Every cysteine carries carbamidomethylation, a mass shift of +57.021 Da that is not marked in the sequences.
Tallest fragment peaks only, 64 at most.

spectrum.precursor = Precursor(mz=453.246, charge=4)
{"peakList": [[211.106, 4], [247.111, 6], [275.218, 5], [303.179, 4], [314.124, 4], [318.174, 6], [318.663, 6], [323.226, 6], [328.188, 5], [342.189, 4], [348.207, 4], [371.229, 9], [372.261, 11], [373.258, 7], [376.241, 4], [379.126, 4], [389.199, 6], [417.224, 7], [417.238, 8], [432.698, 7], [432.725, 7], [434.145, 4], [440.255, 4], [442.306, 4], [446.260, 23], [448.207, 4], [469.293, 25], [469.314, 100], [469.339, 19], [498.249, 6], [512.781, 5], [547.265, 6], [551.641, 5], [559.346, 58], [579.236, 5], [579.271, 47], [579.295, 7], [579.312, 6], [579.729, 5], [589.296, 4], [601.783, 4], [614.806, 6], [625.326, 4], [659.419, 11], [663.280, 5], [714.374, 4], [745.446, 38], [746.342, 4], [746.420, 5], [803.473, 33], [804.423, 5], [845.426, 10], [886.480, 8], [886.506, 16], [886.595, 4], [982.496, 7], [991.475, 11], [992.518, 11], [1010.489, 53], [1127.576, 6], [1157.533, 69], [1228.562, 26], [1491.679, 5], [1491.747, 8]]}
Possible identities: no reliable match
Measured neutral mass: 1808.955 Da

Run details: The origin of the sample is Oryza sativa. Recorded for this sample: strain: Zhonghua 11; genotype: pAct::DNR1-Flag transgenic; treatment: anti-Flag co-immunoprecipitation of DNR1-Flag; extract: anti-Flag immunoprecipitate, gel band. Peptides were generated by digestion with trypsin. Setup: autoflex, CID.